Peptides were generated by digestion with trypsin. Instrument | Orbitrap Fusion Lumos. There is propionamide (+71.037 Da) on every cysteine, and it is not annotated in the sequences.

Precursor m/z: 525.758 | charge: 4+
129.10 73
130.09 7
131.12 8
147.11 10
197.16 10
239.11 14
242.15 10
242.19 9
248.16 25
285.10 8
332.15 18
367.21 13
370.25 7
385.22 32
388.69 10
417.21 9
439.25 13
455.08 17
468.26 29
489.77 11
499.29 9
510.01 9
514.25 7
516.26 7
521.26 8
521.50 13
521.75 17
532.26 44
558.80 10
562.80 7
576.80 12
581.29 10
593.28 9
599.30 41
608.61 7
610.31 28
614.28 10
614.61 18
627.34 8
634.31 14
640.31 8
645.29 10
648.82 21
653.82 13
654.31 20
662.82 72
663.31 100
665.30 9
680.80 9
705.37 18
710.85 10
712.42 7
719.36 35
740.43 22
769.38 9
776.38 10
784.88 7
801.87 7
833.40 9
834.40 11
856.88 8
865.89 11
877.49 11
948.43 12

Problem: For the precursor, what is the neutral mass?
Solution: The value is 2099.003 Da, the product of (m/z − 1.00728) and 4.

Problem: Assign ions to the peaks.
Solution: 129.10 is y1-H2O, 130.09 is y1-NH3, 147.11 is y1, 239.11 is internal-HT, 242.15 is internal-LQ, 242.19 is b2, 248.16 is y2, 285.10 is internal-M(+15.99)H, 332.15 is y5++, 367.21 is y3-H2O, 370.25 is b3, 385.22 is y3, 388.69 is y6++, 417.21 is y7++, 439.25 is b8++, 468.26 is y4-CH4SO, 489.77 is b9++, 499.29 is b4, 514.25 is y4-H2O, 521.26 is precursor-H2O++++, 521.50 is precursor-NH3++++, 521.75 is precursor-NH3++++ isotope, 532.26 is y4, 576.80 is b10++, 599.30 is y5-CH4SO, 627.34 is b6, 634.31 is b11++, 645.29 is y5-H2O, 653.82 is b12-H2O++, 654.31 is b12-NH3++, 662.82 is b12++, 680.80 is y11++, 710.85 is b13-NH3++, 719.36 is b13++, 740.43 is b7, 776.38 is y6, 784.88 is b14++, 833.40 is y7, 856.88 is y15-H2O++, 865.89 is y15++, 877.49 is b8, 948.43 is y8

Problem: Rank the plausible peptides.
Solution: KLQEAGIHTCN(+0.98)GLMM(+15.99)HTK (probable)

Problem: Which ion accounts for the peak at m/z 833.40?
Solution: mz=833.40; ion=y7; description=the last 7 residues (GLMMHTK), charge 1+